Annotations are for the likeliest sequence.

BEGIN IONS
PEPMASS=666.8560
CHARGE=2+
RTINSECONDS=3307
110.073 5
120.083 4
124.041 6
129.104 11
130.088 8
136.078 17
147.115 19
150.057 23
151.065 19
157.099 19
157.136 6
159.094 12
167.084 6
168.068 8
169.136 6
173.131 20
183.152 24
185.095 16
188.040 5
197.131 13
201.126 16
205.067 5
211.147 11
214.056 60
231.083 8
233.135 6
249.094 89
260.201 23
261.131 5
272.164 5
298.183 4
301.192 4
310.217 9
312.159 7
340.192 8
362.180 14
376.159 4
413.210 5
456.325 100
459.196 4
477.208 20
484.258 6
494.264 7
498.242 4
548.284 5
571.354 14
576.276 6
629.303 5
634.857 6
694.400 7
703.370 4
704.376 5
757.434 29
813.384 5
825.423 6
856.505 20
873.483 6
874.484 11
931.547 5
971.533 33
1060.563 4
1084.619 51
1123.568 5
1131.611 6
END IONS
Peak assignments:
147.12: y1
260.20: y2
456.33: y4
571.35: y5
757.43: y6
856.51: y7
971.53: y8
1084.62: y9
249.09: b2
362.18: b3
477.21: b4
576.28: b5
129.10: y1-H2O
130.09: y1-NH3
185.10: b2-CH4SO
231.08: b2-H2O
413.21: b4-CH4SO
459.20: b4-H2O
813.38: b7-CH4SO
548.28: a5
634.86: precursor-CH4SO²⁺
169.14: PV-CO internal
197.13: PV internal
233.14: M[Oxidation]L-CO internal
261.13: M[Oxidation]L internal
310.22: PVI internal
312.16: DPV internal
376.16: M[Oxidation]LD internal
498.24: VWDP internal
159.09: imm W
Peptide candidates: {"TM[Oxidation]LDVWDPVIK": "99%"}
Mods: oxidation on M2 | Formula: C61H97N13O18S | Theoretical neutral mass: 1331.6795 Da | Share of listed intensity explained: 61% | Bonds covered: 8 of 10 | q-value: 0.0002 | Neutral mass: 1331.697 Da

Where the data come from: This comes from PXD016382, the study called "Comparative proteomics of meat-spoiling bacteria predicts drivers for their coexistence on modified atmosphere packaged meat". The sample was digested using trypsin. Mass spectrometer Q Exactive HF-X, fragmentation HCD.